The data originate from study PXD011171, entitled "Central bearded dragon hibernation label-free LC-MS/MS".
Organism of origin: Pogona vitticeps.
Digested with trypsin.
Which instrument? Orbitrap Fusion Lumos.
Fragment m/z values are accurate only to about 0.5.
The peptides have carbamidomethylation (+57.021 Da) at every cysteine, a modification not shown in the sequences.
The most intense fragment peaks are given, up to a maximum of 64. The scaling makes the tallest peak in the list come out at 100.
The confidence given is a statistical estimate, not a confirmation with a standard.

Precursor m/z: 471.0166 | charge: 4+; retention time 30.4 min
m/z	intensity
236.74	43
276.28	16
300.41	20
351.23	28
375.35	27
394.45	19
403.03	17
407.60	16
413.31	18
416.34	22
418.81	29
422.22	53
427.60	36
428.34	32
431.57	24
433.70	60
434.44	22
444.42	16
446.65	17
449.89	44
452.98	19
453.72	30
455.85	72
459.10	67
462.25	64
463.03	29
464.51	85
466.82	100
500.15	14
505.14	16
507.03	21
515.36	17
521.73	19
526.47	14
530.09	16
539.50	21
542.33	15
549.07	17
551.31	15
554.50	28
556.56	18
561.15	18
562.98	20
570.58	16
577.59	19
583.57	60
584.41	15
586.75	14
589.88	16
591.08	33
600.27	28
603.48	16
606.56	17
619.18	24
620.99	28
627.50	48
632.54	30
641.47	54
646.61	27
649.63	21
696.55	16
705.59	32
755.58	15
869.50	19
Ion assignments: y2 276.28, y3 375.35, y4 2+ 236.74, y5 600.27, y8 869.50, b3 351.23, b4 464.51, b5 627.50, b6 755.58, b8 2+ 507.03, b10 2+ 591.08, b11 2+ 641.47, b11 3+ 428.34, b12 2+ 705.59, p-H2O 4+ 466.82
ID: GRHLYKEKPATQPVTR - 0.99
Modified residues: none
Calculated monoisotopic mass: 1880.0381 Da
Intensity explained: 32%
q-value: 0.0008
From protein: Dystrophin (DMD, A0A6J0TE40)
Protein's organism: Pogona vitticeps
Neutral mass: 1880.037 Da
Residues the ladder does not order: G1-H3, E7-K8, P9-A10, T15-R16